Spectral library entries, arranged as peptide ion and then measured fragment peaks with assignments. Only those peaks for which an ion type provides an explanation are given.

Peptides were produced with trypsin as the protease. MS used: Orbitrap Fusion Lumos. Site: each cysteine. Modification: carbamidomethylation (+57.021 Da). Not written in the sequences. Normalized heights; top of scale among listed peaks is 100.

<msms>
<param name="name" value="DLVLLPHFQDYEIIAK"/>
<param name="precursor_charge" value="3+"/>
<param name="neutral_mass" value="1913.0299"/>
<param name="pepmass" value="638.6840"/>
<MZ>185.16 199.18 201.12 207.12 213.16 218.15 227.18 229.12 235.12 328.19 331.23 444.32 625.27 736.42 851.45 979.51 1126.58 1263.64 1342.68 1360.69 1473.79 1586.86 1685.92</MZ>
<I>6 9 76 3 10 13 5 35 21 9 8 3 6 5 5 15 36 58 7 100 11 4 6</I>
<ion>"int LV-CO" "int LL-CO" "a2" "int PH-CO" "int LV" "y2" "int LL" "b2" "int PH" "b3" "y3" "y4" "int PHFQD" "y6" "y7" "y8" "y9" "y10" "y11-H2O" "y11" "y12" "y13" "y14"</ion>
</msms>
Confidence in the match: 99%

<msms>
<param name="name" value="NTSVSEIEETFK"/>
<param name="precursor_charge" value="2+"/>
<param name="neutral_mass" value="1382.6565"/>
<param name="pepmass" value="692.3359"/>
<MZ>129.10 130.09 147.11 198.09 199.07 216.10 217.08 243.13 285.12 294.18 384.19 395.23 506.26 524.27 635.30 653.31 766.39 895.43 964.45 982.47 1081.53 1168.57</MZ>
<I>49 11 22 12 11 54 15 10 31 17 10 23 9 23 10 33 21 22 11 100 34 49</I>
<ion>"y1-H2O" "y1-NH3" "y1" "b2-H2O" "b2-NH3" "b2" "int SE" "int EI" "b3-H2O" "y2" "b4-H2O" "y3" "y4-H2O" "y4" "y11++" "y5" "y6" "y7" "y8-H2O" "y8" "y9" "y10"</ion>
</msms>
Confidence in the match: 99%

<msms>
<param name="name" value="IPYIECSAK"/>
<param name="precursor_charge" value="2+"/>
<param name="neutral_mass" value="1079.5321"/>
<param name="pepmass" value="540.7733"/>
<MZ>147.11 200.14 201.12 465.21 594.26 707.34 870.40 967.45</MZ>
<I>9 5 6 4 15 36 42 100</I>
<ion>"y1" "y2-H2O" "y2-NH3" "y4" "y5" "y6" "y7" "y8"</ion>
</msms>
Confidence in the match: 99%